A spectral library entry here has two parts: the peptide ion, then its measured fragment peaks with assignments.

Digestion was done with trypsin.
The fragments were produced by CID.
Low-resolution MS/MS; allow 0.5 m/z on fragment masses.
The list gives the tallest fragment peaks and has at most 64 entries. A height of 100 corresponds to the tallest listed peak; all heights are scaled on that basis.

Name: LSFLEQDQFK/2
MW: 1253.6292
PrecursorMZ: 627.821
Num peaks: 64
201.09 3 b2
233.16 3
261.19 6
294.16 6 y2
307.23 4
330.21 18 b3-H2O
348.13 14 b3
405.30 3 y3-NH3
422.26 7 y3
433.34 13 a4
454.15 2
459.12 6
461.29 11 b4
477.27 4
518.67 4
519.39 5
527.86 85 y8^2
529.18 3
537.34 22 y4
545.28 2
562.37 5
567.46 6
569.44 3
571.43 12 y9^2
572.35 6
587.07 2
590.36 12 b5
596.43 3
605.38 4
606.24 5
607.33 2
609.55 6
610.49 11
613.50 3
615.70 4
618.95 40 p-H2O^2
647.39 2 y5-H2O
648.37 4 y5-NH3
665.36 41 y5
666.39 4 y5 isotope
686.50 3
700.37 5 b6-H2O
708.55 4
718.42 8 b6
760.68 3
761.56 2
776.37 5 y6-H2O
777.45 4
794.45 100 y6
795.47 14 y6 isotope
802.65 4
833.41 9 b7
890.57 3
907.50 50 y7
908.55 9 y7 isotope
943.51 3 b8-H2O
961.54 7 b8
1054.58 38 y8
1055.58 6 y8 isotope
1090.70 3
1091.56 3
1108.51 11 b9
1141.64 8 y9
1151.65 4
Assignment confidence: very strong

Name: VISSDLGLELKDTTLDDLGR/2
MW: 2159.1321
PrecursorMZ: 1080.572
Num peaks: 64
460.35 21 y4
675.47 20
689.31 20
749.39 19
750.42 18
768.48 20
769.45 32
773.48 23 y14^2
775.39 18
789.51 24 y7
820.37 28
821.54 20
830.08 79 y15^2
837.43 18
863.31 22
878.62 19 y16-H2O^2
881.41 25
887.65 21 y16^2
890.63 75 y8
891.48 21 y8 isotope
896.42 17 b9-H2O
899.52 30
914.55 22 b9
964.61 20
965.61 21
971.74 18
974.69 82 y18^2
1005.50 100 y9
1006.51 30 y9 isotope
1016.64 21
1023.58 79
1049.87 18
1050.59 26
1061.77 32
1062.45 47
1063.23 54
1110.42 21
1133.70 68 y10
1134.75 35 y10 isotope
1186.81 18
1187.72 38
1188.65 39
1189.73 27
1246.72 81 y11
1247.76 28 y11 isotope
1270.80 36 b12
1271.77 17 b12 isotope
1301.72 31
1371.93 26 b13
1372.82 30
1373.78 21
1375.75 64 y12
1376.85 27 y12 isotope
1390.79 19
1471.78 20 y13-NH3
1488.94 25 y13
1489.92 23 y13 isotope
1545.82 62 y14
1546.92 32 y14 isotope
1658.87 24 y15
1700.97 24 b16
1756.79 18
1815.88 33 b17
1817.00 29 b17 isotope
Assignment confidence: very strong

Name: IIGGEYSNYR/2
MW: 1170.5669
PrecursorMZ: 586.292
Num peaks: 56
199.22 7 a2
227.13 9 b2
228.18 1
284.24 2
338.28 2 y2
339.09 1
357.13 2
442.27 1
452.23 4
463.53 2
470.25 4 b5
472.51 1
473.36 4 y8^2
529.86 8 y9^2
535.33 2
538.65 1
539.29 7 y4
540.31 1 y4 isotope
550.45 2
551.21 2
553.47 1
554.32 3
554.93 2
562.83 1
563.63 2
565.74 1
566.39 1
567.46 2
568.35 7
569.29 1
570.31 1
574.54 1
577.24 28 p-H2O^2
577.93 9
580.34 2
590.90 1
633.33 4 b6
634.27 1 b6 isotope
644.08 1
702.38 16 y5
703.44 5 y5 isotope
708.78 1
720.38 1
724.25 1
765.60 6
821.39 1
825.63 1
827.22 1
831.39 4 y6
832.30 2 y6 isotope
888.34 6 y7
889.43 2 y7 isotope
945.36 100 y8
946.39 39 y8 isotope
997.17 1
1058.49 2
Assignment confidence: very strong